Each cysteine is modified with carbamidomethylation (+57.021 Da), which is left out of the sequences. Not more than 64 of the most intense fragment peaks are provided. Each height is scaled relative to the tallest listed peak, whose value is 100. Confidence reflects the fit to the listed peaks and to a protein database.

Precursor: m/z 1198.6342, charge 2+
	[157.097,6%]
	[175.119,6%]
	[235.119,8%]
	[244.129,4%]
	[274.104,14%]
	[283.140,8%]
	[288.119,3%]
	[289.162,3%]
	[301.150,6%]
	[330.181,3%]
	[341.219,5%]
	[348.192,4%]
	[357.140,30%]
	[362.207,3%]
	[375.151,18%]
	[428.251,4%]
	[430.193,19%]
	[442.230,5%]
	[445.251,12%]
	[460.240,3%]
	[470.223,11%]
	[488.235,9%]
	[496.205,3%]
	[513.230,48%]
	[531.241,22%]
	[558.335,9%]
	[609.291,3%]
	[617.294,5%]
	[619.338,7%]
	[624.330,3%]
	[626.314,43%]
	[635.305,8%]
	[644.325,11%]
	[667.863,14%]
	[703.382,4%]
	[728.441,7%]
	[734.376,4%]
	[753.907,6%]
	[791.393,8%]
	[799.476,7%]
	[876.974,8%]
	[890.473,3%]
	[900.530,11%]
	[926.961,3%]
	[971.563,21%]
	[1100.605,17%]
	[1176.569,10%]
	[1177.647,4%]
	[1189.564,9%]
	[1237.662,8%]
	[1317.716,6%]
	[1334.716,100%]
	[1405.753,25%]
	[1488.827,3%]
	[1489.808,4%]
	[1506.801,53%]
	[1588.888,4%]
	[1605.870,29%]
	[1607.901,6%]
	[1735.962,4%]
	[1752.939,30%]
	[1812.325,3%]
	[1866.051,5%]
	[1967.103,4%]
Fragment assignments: y1 175.119, y2 289.162, y4 445.251, y5 558.335, y7 728.441, y8 799.476, y9 900.530, y10 971.563, y11 1100.605, y12 1237.662, y12(2+) 619.338, y13 1334.716, y13(2+) 667.863, y14 1405.753, y14(2+) 703.382, y15 1506.801, y15(2+) 753.907, y16 1605.870, y17 1752.939, y17(2+) 876.974, b1 157.097, b2 244.129, b3 301.150, b4 430.193, b5 531.241, b6 644.325, b7 791.393, b3-H2O 283.140, b5-H2O 513.230, b6-H2O 626.314, PH internal 235.119, SGE internal 274.104, GET internal 288.119, FVT-H2O internal 330.181, GIIG internal 341.219, FVT internal 348.192, TIF internal 362.207, SGET internal 375.151
Ranking:
1. [Carbamyl]-ISGETIFVTAPHEATAGIIGVNR: 99%
Modifications: carbamylation on the N-terminus
Elemental formula: C105H170N30O34
Precursor mass error: +1.8 ppm
Share of listed intensity explained: 79%
Source protein: Clathrin heavy chain 1 (CLTC, Q00610)
Taxon: Homo sapiens
Measured neutral mass: 2395.254 Da

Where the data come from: Sample species: Homo sapiens. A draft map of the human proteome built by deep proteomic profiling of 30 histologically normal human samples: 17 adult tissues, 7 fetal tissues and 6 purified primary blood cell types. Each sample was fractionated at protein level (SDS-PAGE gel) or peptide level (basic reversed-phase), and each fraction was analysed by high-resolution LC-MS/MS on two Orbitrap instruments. Experimental condition: clinical group: histologically normal; time: adult; material: monocytes; extract: basic reversed-phase peptide fractionation; method: basic reversed-phase fractionation, LTQ Orbitrap Elite; fraction: 17. The protein sample was treated with trypsin for digestion. Tandem mass spectra were obtained by HCD.